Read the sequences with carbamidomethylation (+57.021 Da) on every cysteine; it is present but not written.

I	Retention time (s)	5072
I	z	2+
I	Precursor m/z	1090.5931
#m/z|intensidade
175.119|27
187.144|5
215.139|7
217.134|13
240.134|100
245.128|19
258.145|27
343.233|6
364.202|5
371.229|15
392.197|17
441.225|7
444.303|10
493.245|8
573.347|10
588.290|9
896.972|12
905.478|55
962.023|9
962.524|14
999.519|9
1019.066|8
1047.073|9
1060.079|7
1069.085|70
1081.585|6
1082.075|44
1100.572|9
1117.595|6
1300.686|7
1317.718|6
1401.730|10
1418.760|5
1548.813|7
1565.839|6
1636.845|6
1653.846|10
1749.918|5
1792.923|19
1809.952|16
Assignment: [Carbamyl]-TLLPFFTSLTGGSLEELRR - 99%
PTMs: carbamylation on the N-terminus
Formula: C98H158N26O30
Monoisotopic mass: 2179.1637 Da
Mass error: +3.6 ppm
Explained intensity: 79%
Source protein: DNA-dependent protein kinase catalytic subunit (PRKDC, P78527)
Species: Homo sapiens
Precursor neutral mass: 2179.172 Da
Residues the ladder does not order: T1-L2, P4-F5, S8-L9, T10-E15, L17-R18
Peak assignments: y1 175.119, y3 444.303, y4 573.347, y10 1117.595, y12 1317.718, y13 1418.760, y14 1565.839, y16 1809.952, y16(2+) 905.478, y17(2+) 962.023, b2 258.145, b3 371.229, y9-17 999.519, y10-17 1100.572, y12-17 1300.686, y13-17 1401.730, y14-17 1548.813, y16-17 1792.923, y16-17(2+) 896.972, b2-18 240.134, a3 343.233, p-18(2+) 1081.585, p-17(2+) 1082.075, internal LT-28 187.144, internal LT 215.139, internal PF-28 217.134, internal PF 245.128, internal PFF 392.197, internal PFFT 493.245, y17(2+) isotope 962.524

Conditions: Species sampled: Homo sapiens. The sample: clinical group: histologically normal; time: adult; material: monocytes; extract: basic reversed-phase peptide fractionation; method: basic reversed-phase fractionation, LTQ Orbitrap Elite; fraction: 07. Precursors were fragmented using HCD.